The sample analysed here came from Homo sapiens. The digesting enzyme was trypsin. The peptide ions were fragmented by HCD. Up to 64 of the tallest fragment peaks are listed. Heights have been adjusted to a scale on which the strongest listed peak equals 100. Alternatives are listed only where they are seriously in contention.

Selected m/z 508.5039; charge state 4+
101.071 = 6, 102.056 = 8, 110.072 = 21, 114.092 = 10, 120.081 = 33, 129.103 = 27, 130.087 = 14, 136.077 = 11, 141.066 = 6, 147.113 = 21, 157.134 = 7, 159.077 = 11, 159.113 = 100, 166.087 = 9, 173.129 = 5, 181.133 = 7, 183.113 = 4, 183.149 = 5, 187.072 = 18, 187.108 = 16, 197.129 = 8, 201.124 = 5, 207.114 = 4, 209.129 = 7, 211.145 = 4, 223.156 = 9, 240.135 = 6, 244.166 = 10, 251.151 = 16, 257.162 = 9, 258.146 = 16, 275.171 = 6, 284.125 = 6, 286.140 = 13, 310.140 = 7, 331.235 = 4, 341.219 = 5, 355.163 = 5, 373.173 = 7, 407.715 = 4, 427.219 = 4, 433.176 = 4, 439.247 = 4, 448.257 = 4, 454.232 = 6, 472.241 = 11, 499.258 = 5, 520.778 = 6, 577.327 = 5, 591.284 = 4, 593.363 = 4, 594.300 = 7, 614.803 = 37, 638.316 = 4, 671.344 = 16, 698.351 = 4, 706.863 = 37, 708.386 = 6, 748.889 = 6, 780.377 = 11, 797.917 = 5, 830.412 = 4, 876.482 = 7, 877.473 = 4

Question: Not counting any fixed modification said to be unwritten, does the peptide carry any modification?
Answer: Yes, the peptide carries oxidation on M6.

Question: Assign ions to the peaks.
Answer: 101.071 is immonium Q; 102.056 is immonium E; 120.081 is immonium F; 129.103 is y(1)-H2O; 130.087 is y(1)-NH3; 147.113 is y(1); 159.077 is internal GE-CO; 159.113 is a(2); 187.072 is internal GE; 187.108 is b(2); 257.162 is y(2)-H2O; 258.146 is y(2)-NH3; 275.171 is y(2); 286.140 is internal VGE; 355.163 is b(4)-H2O; 373.173 is b(4); 433.176 is internal GEVM[Oxidation]; 454.232 is b(5)-H2O; 472.241 is b(5); 614.803 is y(10)++; 638.316 is y(5); 671.344 is y(11)++; 698.351 is y(12)-NH3++; 706.863 is y(12)++; 780.377 is y(13)++

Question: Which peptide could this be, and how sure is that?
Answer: SVGEVM[Oxidation]AIGRTFEESFQK
Estimated probability: 0.99

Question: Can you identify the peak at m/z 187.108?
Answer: Identity of m/z 187.108: b(2) - the first 2 residues (SV), charge 1+.